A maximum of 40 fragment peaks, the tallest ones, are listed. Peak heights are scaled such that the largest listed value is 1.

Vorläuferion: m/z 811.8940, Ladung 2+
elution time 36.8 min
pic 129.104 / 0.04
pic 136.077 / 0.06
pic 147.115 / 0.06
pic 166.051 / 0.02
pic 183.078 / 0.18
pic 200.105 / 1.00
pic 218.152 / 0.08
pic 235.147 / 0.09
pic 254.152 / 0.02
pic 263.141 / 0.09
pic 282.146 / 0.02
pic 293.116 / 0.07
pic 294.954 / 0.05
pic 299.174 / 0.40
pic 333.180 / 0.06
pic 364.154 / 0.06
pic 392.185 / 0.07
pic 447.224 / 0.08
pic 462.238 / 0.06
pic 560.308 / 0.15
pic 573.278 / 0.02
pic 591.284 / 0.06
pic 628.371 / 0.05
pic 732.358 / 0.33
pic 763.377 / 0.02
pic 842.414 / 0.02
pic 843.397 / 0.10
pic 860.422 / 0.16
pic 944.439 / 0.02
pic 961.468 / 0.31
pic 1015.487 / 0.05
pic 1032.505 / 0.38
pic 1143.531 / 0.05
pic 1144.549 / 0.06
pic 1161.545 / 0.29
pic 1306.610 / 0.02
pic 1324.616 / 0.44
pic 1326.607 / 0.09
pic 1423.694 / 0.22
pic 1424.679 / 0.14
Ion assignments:
- y1, 147.115
- y2, 218.152
- y3, 333.180
- y4, 447.224
- y5, 560.308
- y7, 732.358
- y8, 860.422
- y9, 961.468
- y10, 1032.505
- y11, 1161.545
- y12, 1324.616
- y13, 1423.694
- b2, 200.105
- b3, 299.174
- b4, 462.238
- b5, 591.284
- y1-H2O, 129.104
- y8-H2O, 842.414
- y8-NH3, 843.397
- y9-NH3, 944.439
- y10-NH3, 1015.487
- y11-H2O, 1143.531
- y12-H2O, 1306.610
- b2-NH3, 183.078
- b3-NH3, 282.146
- b5-H2O, 573.278
- int VY-CO, 235.147
- int VY, 263.141
- int YE, 293.116
- int YEA, 364.154
- int VYE, 392.185
- imm(Y), 136.077
Plausible peptides: {"AQVYEATQGDLNDAK": "confident"}
Modifications: none
Chemical formula: C68H107N19O27
Precursor mass error: +9.3 ppm
Explained intensity: 92%
Cleavages seen: 12 of 14
Species: Homo sapiens
Order not shown by the fragments: A1-Q2, G9-D10

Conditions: Source organism: Homo sapiens. Dissociation method: HCD.